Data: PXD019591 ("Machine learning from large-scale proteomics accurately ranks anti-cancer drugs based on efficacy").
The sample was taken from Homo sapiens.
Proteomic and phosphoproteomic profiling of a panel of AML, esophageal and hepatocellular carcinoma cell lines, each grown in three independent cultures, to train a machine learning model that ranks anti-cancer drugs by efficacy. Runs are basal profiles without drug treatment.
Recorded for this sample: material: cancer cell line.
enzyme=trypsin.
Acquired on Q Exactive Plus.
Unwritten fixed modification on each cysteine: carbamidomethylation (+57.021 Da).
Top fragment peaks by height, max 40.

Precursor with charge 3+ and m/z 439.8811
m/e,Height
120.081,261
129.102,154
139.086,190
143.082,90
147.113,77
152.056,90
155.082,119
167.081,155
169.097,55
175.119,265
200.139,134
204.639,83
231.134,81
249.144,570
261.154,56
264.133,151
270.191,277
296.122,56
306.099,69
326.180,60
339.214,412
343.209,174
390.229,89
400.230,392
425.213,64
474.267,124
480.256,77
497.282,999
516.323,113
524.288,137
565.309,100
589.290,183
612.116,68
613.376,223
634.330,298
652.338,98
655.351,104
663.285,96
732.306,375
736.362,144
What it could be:
* RLS[Phospho]PESAPGPAR: 0.99
Mods: phosphorylation on S3 | Theoretical neutral mass: 1316.6238 Da | Precursor error: -1.8 ppm | Backbone bonds with an ion: 6 of 11 | Species: Homo sapiens | Measured neutral mass: 1316.621 Da | Residues whose order the peaks leave open: R1-L2, S3-E5, S6-A7, P10-A11
Peaks accounted for:
497.282 y_5
249.144 y_5++
339.214 b_3-H3PO4
400.230 y_4
732.306 b_6-H2O
270.191 b_2
175.119 y_1
343.209 y_3
155.082 PG internal
655.351 y_7
565.309 b_5-H3PO4
652.338 b_6-H3PO4
663.285 b_5
480.256 y_5-NH3
326.180 y_3-NH3
169.097 AP internal